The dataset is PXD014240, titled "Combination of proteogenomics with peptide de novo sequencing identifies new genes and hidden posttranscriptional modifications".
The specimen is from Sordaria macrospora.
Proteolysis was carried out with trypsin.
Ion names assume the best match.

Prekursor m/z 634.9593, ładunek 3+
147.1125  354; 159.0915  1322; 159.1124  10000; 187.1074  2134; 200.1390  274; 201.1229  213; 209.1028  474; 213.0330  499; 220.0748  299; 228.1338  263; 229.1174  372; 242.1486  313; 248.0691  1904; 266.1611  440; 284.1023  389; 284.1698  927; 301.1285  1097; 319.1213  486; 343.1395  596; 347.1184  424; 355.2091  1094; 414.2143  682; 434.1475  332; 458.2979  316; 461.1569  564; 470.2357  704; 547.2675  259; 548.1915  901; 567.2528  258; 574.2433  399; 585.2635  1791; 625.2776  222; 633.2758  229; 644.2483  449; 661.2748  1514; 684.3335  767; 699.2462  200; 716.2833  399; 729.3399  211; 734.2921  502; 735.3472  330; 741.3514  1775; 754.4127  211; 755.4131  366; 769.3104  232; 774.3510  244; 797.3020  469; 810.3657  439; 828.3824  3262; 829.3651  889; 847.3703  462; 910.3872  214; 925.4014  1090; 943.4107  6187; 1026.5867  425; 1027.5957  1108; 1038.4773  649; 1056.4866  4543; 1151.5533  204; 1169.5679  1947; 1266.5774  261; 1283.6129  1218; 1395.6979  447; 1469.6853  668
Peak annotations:
147.1125 → y1 +K
284.1698 → y2 +H
355.2091 → y3 +A
470.2357 → y4 +D
585.2635 → y5 +D
684.3335 → y6 +V
741.3514 → y7 +G
828.3824 → y8 +S
943.4107 → y9 +D
1056.4866 → y10 +L
1169.5679 → y11 +L
1283.6129 → y12 +N
1469.6853 → y13 +W
735.3472 → y13^2+
187.1074 → b2 +SV
734.2921 → b6
847.3703 → b7 +L
266.1611 → y2-H2O
567.2528 → y5-H2O
810.3657 → y8-H2O
925.4014 → y9-H2O
1038.4773 → y10-H2O
1151.5533 → y11-H2O
1266.5774 → y12-NH3
716.2833 → b6-H2O
829.3651 → b7-H2O
159.1124 → a2
200.1390 → internal NL-CO
201.1229 → internal LD-CO
209.1028 → internal AH
220.0748 → internal SC[Carbamidomethyl]-CO
228.1338 → internal NL
229.1174 → internal LD
248.0691 → internal SC[Carbamidomethyl]
301.1285 → internal WN
319.1213 → internal C[Carbamidomethyl]W-CO
347.1184 → internal C[Carbamidomethyl]W
414.2143 → internal WNL
434.1475 → internal SC[Carbamidomethyl]W
461.1569 → internal C[Carbamidomethyl]WN
548.1915 → internal SC[Carbamidomethyl]WN
574.2433 → internal C[Carbamidomethyl]WNL
159.0915 → W immonium
Possible identities:
- SVSC[Carbamidomethyl]WNLLDSGVDDAHK, probability 0.99
Modified residues: carbamidomethylation on C4
Molecular formula: C80H123N23O29S
Mass error: -0.9 ppm
From protein: 3'(2'),5'-bisphosphate nucleotidase (SMACR_04112, A0A8S8ZIN2)
Protein's organism: Sordaria macrospora
Measured neutral mass: 1901.856 Da